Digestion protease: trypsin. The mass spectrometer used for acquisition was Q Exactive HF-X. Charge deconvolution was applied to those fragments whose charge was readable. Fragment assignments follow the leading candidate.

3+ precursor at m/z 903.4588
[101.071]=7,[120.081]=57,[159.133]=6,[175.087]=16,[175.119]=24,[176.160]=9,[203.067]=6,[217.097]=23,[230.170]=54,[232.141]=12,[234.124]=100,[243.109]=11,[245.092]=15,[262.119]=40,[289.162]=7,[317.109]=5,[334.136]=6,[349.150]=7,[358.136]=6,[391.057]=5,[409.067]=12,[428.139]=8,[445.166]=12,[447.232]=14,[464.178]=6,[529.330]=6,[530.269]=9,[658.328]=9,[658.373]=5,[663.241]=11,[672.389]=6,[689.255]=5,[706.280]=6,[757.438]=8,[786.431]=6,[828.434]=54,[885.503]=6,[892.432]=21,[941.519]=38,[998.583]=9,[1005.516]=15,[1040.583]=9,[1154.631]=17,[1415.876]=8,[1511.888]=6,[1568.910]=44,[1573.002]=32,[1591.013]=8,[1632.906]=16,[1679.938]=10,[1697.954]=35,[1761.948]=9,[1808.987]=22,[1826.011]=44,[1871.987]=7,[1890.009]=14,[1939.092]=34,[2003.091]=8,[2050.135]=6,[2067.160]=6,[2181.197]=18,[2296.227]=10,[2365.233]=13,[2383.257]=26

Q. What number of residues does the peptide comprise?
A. Residues: 22.

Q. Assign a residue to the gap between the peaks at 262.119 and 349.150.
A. Subtraction gives 87.031, which matches the residue mass of serine (S) (87.032).

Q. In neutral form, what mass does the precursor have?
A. Applying (m/z − 1.00728) × 3 yields 2707.355 Da.

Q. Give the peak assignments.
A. 175.119 -> y1 +R; 289.162 -> y2 +N; 447.232 -> y4 +GT; 892.432 -> y8; 1005.516 -> y9 +I; 1632.906 -> y13; 1761.948 -> y14 +E; 1890.009 -> y15 +Q; 2003.091 -> y16 +L; 262.119 -> b2 +NF; 349.150 -> b3 +S; 464.178 -> b4 +D; 706.280 -> b6 +NQ; 530.269 -> y5-64; 658.328 -> y6-64; 828.434 -> y8-64; 941.519 -> y9-64; 1040.583 -> y10-64; 1154.631 -> y11-64; 1511.888 -> y12-64; 1568.910 -> y13-64; 1697.954 -> y14-64; 1826.011 -> y15-64; 1871.987 -> y15-18; 1939.092 -> y16-64; 2067.160 -> y17-64; 2181.197 -> y18-64; 2296.227 -> y19-64; 2383.257 -> y20-64; 245.092 -> b2-17; 689.255 -> b6-17; 234.124 -> a2; 317.109 -> int. SDN; 358.136 -> int. DNQ; 445.166 -> int. SDNQ; 529.330 -> int. GK[TMT6plex]N; 658.373 -> int. EGK[TMT6plex]N; 672.389 -> int. QEGK[TMT6plex]; 101.071 -> Imm-Q; 120.081 -> Imm-F; 230.170 -> cleaved tag

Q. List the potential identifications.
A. NFSDNQLQEGK[TMT6plex]NVIGLQM[Oxidation]GTNR
How sure: 99%

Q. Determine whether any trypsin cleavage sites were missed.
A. Yes: after K11 (1 in all).

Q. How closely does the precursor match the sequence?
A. Computed m/z 903.4590, giving -0.2 ppm error.

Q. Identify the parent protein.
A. Transgelin-2 (TAGLN2, P37802), residues 161 to 182.